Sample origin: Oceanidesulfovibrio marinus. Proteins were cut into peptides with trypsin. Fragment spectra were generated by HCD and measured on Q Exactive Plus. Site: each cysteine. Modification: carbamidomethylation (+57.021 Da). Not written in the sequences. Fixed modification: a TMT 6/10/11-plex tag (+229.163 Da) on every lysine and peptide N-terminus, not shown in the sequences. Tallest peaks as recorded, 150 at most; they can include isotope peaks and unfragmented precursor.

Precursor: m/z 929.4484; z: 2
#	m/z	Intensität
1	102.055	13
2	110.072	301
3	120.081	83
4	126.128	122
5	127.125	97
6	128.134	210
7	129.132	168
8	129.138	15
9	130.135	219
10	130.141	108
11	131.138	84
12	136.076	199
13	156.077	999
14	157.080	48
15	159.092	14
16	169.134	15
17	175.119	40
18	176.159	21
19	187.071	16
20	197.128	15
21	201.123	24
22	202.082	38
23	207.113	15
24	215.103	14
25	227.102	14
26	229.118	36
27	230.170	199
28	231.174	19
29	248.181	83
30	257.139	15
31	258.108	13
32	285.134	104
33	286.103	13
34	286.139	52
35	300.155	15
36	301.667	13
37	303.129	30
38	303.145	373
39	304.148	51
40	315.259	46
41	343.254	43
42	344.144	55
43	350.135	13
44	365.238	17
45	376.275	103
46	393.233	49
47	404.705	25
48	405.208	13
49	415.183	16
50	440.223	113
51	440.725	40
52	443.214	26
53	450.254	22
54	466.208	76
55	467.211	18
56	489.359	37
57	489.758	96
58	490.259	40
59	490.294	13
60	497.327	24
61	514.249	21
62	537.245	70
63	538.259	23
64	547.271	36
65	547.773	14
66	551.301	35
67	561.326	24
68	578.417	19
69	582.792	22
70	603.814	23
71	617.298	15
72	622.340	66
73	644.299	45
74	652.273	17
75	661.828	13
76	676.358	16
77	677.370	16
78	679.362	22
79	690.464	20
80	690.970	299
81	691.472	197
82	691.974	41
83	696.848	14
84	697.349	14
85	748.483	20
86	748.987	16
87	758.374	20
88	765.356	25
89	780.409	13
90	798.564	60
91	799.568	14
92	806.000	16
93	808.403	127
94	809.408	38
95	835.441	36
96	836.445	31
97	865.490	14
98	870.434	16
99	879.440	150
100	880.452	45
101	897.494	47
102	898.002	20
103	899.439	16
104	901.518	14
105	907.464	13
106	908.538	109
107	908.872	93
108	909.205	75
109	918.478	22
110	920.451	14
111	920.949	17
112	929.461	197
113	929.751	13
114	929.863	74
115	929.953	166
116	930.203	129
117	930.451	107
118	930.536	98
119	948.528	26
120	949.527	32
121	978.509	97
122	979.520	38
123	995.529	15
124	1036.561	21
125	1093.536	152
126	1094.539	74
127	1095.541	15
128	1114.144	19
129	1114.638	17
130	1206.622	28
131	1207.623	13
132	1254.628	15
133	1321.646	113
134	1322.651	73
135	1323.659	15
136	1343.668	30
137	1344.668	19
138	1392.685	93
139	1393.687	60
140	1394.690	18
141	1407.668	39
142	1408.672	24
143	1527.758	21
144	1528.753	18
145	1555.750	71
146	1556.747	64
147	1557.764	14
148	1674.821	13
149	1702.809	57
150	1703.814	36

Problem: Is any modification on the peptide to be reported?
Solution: No reportable modification.

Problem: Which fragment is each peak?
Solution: 156.077 -> y1+ +H; 303.145 -> y2+ +F; 466.208 -> y3+ +Y; 537.245 -> y4+ +A; 652.273 -> y5+ +D; 765.356 -> y6+ +L; 393.233 -> b1+ +Y; 450.254 -> b2+ +G; 551.301 -> b3+ +T; 622.340 -> b4+ +A; 679.362 -> b5+ +G; 808.403 -> b6+ +E; 879.440 -> b7+ +A; 978.509 -> b8+ +V; 1093.536 -> b9+ +D; 1206.622 -> b10+ +L; 1321.646 -> b11+ +D; 1392.685 -> b12+ +A; 1555.750 -> b13+ +Y; 1702.809 -> b14+ +F; 285.134 -> y2-H2O+; 365.238 -> a1+; 780.409 -> a6+; 1527.758 -> a13+; 1674.821 -> a14+; 187.071 -> int. GE; 201.123 -> int. DL-CO; 215.103 -> int. VD; 229.118 -> int. DL; 258.108 -> int. AGE; 286.139 -> int. AVD; 300.155 -> int. EAV; 344.144 -> int. DLD; 350.135 -> int. DAY; 415.183 -> int. EAVD; 443.214 -> int. VDLD; 102.055 -> imm(E); 110.072 -> imm(H); 120.081 -> imm(F); 136.076 -> imm(Y); 230.170 -> intact tag; 126.128 -> reporter ion; 127.125 -> reporter ion; 128.134 -> reporter ion; 129.132 -> reporter ion; 129.138 -> reporter ion; 130.135 -> reporter ion; 130.141 -> reporter ion; 131.138 -> reporter ion; 157.080 -> y1+ isotope; 231.174 -> intact tag isotope; 304.148 -> y2+ isotope; 467.211 -> y3+ isotope; 809.408 -> b6+ isotope; 979.520 -> b8+ isotope; 1094.539 -> b9+ isotope; 1095.541 -> b9+ 2nd isotope; 1207.623 -> b10+ isotope; 1322.651 -> b11+ isotope; 1323.659 -> b11+ 2nd isotope; 1393.687 -> b12+ isotope; 1394.690 -> b12+ 2nd isotope; 1528.753 -> a13+ isotope; 1556.747 -> b13+ isotope; 1703.814 -> b14+ isotope

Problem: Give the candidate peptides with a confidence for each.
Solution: YGTAGEAVDLDAYFH - 99%

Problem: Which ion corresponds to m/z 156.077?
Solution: The peak at m/z 156.077 is y1+: the last residue (H), charge 1+.

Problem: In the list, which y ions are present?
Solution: y1, y2, y3, y4, y5 and y6.